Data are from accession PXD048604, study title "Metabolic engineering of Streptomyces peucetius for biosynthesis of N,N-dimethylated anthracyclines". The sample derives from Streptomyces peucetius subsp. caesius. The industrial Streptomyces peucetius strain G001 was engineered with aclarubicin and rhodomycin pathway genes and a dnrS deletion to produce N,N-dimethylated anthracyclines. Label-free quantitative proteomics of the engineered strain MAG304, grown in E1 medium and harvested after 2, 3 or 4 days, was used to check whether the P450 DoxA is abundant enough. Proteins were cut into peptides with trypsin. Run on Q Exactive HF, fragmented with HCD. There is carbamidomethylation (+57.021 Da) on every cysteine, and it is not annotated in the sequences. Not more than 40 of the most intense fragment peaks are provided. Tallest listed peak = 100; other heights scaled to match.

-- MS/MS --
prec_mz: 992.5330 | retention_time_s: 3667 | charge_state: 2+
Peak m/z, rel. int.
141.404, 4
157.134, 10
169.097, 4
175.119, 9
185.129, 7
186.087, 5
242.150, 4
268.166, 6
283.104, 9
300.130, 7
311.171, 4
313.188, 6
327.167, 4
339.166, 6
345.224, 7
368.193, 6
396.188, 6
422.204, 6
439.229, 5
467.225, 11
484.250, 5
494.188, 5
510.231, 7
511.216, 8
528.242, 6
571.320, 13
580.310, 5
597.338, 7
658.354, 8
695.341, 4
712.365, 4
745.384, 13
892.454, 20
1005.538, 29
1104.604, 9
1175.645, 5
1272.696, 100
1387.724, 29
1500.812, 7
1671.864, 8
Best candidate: ALQGNLDPAVLFSSPEAVR, probability 99%
PTMs: none
Elemental formula: C88H142N24O28
Mass error: +4.5 ppm
Matched intensity: 82%
Bonds covered: 14 of 18
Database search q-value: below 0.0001
Measured neutral mass: 1983.051 Da
Order not fixed by the main ion series: A1-L2, G4-N5, P15-E16, A17-V18
Assigned peaks:
a2: 157.134
PA internal: 169.097
y1: 175.119
b2: 185.129
QG internal: 186.087
LQ internal: 242.150
PAV internal: 268.166
QGN internal: 300.130
b3: 313.188
y3: 345.224
b5-NH3: 467.225
b5: 484.250
y5: 571.320
b6-NH3: 580.310
b6: 597.338
y6: 658.354
b7-NH3: 695.341
b7: 712.365
y7: 745.384
y8: 892.454
y9: 1005.538
y10: 1104.604
y11: 1175.645
y12: 1272.696
y13: 1387.724
y14: 1500.812
y16: 1671.864